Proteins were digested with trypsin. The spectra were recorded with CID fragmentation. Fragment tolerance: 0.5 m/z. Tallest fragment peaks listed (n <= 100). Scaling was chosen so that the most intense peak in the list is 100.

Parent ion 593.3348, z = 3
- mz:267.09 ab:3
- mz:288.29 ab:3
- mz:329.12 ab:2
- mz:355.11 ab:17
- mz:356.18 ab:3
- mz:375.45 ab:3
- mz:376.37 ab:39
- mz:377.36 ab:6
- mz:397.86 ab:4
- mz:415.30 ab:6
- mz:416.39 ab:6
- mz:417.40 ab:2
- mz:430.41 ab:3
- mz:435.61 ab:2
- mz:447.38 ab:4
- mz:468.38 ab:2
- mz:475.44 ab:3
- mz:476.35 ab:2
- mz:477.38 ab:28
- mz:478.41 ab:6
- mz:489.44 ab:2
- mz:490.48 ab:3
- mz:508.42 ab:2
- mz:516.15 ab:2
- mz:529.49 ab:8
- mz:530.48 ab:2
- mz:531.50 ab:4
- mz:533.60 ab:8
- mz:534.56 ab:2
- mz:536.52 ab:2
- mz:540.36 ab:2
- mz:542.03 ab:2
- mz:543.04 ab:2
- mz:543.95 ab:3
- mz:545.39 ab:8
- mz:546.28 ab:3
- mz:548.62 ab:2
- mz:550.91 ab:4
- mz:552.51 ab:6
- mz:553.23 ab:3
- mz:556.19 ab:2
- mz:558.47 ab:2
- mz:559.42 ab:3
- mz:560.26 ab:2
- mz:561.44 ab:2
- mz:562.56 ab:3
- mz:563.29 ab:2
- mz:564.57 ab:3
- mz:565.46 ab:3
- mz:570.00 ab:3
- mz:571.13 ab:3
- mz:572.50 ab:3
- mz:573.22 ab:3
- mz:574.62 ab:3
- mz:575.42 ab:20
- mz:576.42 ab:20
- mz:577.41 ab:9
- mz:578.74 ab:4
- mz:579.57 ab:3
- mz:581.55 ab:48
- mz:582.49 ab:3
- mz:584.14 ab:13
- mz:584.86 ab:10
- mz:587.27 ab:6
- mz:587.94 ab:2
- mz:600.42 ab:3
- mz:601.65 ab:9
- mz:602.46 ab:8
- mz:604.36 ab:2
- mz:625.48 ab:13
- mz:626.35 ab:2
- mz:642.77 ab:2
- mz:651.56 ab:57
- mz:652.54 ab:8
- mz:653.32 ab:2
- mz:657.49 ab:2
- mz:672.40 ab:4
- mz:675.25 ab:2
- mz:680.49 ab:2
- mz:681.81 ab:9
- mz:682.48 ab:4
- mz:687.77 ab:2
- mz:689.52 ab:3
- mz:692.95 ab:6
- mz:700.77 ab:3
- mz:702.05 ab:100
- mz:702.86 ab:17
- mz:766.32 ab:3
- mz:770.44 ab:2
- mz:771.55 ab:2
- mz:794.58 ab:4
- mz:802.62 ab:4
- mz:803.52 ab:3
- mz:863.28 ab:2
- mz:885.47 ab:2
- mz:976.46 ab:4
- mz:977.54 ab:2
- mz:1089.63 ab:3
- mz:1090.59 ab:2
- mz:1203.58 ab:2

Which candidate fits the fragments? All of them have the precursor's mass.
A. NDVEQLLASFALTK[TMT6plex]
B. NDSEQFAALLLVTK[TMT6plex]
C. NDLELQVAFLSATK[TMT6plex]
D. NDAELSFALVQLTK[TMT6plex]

(B)
Matched ions (b and y): 4 for A, 12 for B, 5 for C and 6 for D.

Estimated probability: 0.99
Identified fragments: 702.05 [b13++]; 651.56 [b12++]; 376.37 [y1]; 477.38 [y2]; 601.65 [b11++]; 545.39 [b10++]; 529.49 [y8++]; 377.36 [y1 iso1]; 478.41 [y2 iso1]; 802.62 [y5]; 976.46 [b9]; 1089.63 [b10]; 689.52 [y4]; 1090.59 [b10 iso1]; 863.28 [b8]; 558.47 [y3-H2O]; 977.54 [b9 iso1]